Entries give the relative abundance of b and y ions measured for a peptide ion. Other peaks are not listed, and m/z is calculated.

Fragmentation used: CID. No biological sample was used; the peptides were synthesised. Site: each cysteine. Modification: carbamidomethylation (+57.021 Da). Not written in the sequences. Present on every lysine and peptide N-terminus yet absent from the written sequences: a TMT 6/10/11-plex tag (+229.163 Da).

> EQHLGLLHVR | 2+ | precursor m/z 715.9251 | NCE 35
(274.187 6) <y2>,
(359.213 44) <b1>,
(397.722 14) <b5^2+>,
(411.246 16) <y3>,
(454.264 30) <b6^2+>,
(472.793 2) <y8^2+>,
(487.271 39) <b2>,
(510.806 23) <b7^2+>,
(524.330 20) <y4>,
(536.822 2) <y9^2+>,
(579.335 47) <b8^2+>,
(624.330 58) <b3>,
(628.869 30) <b9^2+>,
(637.414 36) <y5>,
(694.436 100) <y6>,
(737.414 35) <b4>,
(794.436 21) <b5>,
(807.520 49) <y7>,
(907.520 41) <b6>,
(944.579 60) <y8>,
(1020.604 57) <b7>,
(1072.637 53) <y9>,
(1157.663 25) <b8>,
(1256.731 26) <b9>

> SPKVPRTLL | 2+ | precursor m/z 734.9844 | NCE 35
(317.202 28) <b1>,
(435.794 9) <b4^2+>,
(484.321 2) <b5^2+>,
(502.335 2) <y4>,
(562.371 21) <b6^2+>,
(576.887 100) <y8^2+>,
(599.388 49) <y5>,
(612.895 13) <b7^2+>,
(669.437 61) <b8^2+>,
(698.456 11) <y6>,
(771.513 15) <b3>,
(870.581 27) <b4>,
(967.634 1) <b5>,
(1055.714 3) <y7>,
(1152.767 69) <y8>

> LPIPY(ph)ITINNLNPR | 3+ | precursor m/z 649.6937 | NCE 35
(272.172 100) <y2>,
(307.174 1) <y5^2+>,
(343.254 16) <b1>,
(364.196 4) <y6^2+>,
(386.215 53) <y3>,
(420.738 11) <y7^2+>,
(440.307 5) <b2>,
(471.262 20) <y8^2+>,
(499.299 27) <y4>,
(527.804 19) <y9^2+>,
(553.391 67) <b3>,
(613.342 62) <y5>,
(697.845 27) <y11^2+>,
(727.385 68) <y6>,
(754.387 5) <y12^2+>,
(840.469 16) <y7>,
(893.474 17) <b5>,
(941.516 15) <y8>,
(1006.558 25) <b6>,
(1054.600 2) <y9>,
(1107.605 16) <b7>,
(1220.689 19) <b8>,
(1334.732 6) <b9>

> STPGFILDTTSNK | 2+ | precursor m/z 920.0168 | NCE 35
(317.202 12) <b1>,
(376.276 9) <y1>,
(418.250 31) <b2>,
(490.319 9) <y2>,
(572.324 7) <b4>,
(577.351 16) <y3>,
(678.398 15) <y4>,
(711.396 7) <y11^2+>,
(719.393 30) <b5>,
(761.919 8) <y12^2+>,
(779.446 100) <y5>,
(832.477 28) <b6>,
(894.473 35) <y6>,
(945.561 15) <b7>,
(1007.557 42) <y7>,
(1060.588 78) <b8>,
(1120.641 24) <y8>,
(1161.635 5) <b9>,
(1262.683 5) <b10>,
(1267.710 6) <y9>,
(1324.731 8) <y10>,
(1349.715 2) <b11>,
(1421.784 67) <y11>,
(1463.758 4) <b12>,
(1522.831 9) <y12>

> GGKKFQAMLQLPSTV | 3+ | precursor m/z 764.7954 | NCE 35
(403.219 8) <y4>,
(516.303 3) <y5>,
(667.432 3) <b6^2+>,
(702.950 3) <b7^2+>,
(768.470 2) <b8^2+>,
(825.012 10) <b9^2+>,
(889.042 51) <b10^2+>,
(945.584 100) <b11^2+>,
(1037.626 5) <b13^2+>